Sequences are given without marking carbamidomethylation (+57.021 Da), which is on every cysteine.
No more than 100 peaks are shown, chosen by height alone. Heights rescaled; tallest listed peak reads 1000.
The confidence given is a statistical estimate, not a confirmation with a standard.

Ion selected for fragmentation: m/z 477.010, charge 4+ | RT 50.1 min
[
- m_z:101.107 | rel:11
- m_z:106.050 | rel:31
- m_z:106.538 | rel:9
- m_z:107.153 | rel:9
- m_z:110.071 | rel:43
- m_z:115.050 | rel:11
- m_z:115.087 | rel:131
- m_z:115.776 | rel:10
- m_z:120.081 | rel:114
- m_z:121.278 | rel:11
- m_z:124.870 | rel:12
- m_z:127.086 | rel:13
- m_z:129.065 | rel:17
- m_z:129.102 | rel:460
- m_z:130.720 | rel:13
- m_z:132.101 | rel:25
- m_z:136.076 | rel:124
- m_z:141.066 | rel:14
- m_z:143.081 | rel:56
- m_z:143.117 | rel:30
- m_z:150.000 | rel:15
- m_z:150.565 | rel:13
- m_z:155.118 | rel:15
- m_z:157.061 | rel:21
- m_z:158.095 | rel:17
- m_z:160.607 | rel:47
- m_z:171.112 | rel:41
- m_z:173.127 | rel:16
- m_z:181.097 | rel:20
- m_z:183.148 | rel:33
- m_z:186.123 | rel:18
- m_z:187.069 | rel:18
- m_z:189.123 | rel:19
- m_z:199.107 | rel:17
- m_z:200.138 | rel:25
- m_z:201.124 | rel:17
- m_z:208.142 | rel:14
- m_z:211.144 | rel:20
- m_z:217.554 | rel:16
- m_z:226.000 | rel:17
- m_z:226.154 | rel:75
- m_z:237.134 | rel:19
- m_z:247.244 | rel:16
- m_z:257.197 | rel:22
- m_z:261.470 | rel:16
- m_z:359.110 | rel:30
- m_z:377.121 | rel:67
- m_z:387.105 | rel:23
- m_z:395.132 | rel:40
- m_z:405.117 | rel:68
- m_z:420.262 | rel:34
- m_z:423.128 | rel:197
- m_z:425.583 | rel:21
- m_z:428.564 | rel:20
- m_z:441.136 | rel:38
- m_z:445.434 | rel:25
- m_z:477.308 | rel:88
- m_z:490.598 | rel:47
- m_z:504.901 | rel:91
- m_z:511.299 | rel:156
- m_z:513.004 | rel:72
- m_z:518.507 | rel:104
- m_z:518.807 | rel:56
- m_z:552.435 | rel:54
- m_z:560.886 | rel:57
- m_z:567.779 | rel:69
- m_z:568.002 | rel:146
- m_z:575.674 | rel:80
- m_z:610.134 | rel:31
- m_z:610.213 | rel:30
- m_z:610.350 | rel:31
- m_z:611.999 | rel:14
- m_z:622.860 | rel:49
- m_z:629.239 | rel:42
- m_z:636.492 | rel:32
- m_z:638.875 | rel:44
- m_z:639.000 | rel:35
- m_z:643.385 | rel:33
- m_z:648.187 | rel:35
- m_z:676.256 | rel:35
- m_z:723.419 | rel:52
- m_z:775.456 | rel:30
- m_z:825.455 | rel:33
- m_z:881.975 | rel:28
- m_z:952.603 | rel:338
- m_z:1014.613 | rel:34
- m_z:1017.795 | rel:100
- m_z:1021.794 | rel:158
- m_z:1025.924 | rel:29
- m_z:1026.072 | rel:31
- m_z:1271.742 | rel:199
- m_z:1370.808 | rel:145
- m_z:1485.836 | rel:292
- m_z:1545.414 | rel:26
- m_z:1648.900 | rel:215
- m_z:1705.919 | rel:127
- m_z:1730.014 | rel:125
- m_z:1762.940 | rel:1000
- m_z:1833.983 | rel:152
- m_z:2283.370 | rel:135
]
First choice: AAGGYDVEKNNSRIKLGL (confidence 99%)
Modified residues: none | Elemental formula: C82H137N25O27 | Share of listed intensity explained: 38% | Taxon: Homo sapiens
Marked peaks: 101.107 -> immonium K, 115.087 -> a2, 132.101 -> y1, 136.076 -> immonium Y, 143.081 -> b2, 171.112 -> y2-H2O, 189.123 -> y2, 611.999 -> y17³⁺, 881.975 -> y16²⁺, 1014.613 -> y9, 1271.742 -> y11, 1370.808 -> y12, 1485.836 -> y13, 1648.900 -> y14, 1705.919 -> y15, 1762.940 -> y16, 1833.983 -> y17

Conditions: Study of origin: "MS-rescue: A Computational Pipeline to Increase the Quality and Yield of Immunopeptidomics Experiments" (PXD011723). Material from Homo sapiens was analysed. Conditions of this sample: strain: Jurkat; material: cells; health: T-cell acute lymphoblastic leukemia; treatment: lysis with sodium deoxycholate; dose: 0.25% (w/v); extract: HLA class I immunoprecipitation (W6/32); fraction: pooled even fractions. Digestion enzyme: none used. Analysis was carried out on Orbitrap Fusion Lumos.